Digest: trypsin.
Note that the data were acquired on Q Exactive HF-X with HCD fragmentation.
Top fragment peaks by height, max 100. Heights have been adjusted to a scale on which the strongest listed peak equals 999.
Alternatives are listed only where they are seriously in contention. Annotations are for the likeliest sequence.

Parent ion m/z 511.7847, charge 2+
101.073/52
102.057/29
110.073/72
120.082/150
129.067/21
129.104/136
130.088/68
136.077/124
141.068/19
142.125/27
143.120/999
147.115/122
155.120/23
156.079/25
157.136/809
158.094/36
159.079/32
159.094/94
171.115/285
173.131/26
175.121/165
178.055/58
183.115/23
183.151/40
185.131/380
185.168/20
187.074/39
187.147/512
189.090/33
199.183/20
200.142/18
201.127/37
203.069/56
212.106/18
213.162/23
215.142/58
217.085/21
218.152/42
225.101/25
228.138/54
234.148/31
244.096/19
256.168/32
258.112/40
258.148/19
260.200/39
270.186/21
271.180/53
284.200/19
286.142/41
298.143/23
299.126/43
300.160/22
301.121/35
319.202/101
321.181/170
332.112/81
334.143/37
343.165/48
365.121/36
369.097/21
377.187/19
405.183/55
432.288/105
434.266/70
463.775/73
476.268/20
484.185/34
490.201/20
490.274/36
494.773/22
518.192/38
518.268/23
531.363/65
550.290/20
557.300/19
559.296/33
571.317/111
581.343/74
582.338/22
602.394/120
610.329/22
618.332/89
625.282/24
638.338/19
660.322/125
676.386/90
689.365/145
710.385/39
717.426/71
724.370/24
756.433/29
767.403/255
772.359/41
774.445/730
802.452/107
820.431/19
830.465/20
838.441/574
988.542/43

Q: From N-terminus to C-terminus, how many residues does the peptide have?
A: The peptide has 10 residues.

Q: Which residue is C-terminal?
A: Lysine (K).

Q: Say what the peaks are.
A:
147.115	y1 +K
234.148	y2 +S
321.181	y3 +S
434.266	y4 +I
581.343	y5 +F
710.385	y6 +E
767.403	y7 +G
838.441	y8 +A
476.268	y9++ +L
185.131	b2 +AL
256.168	b3 +A
129.104	y1-H2O
130.088	y1-NH3
820.431	y8-H2O
157.136	a2
258.112	int(AGE)
334.143	int(GEF)
405.183	int(AGEF)
102.057	imm(E)
120.082	imm(F)

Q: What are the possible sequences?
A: ALAGEFISSK
Conf.: confident
Other candidates: none found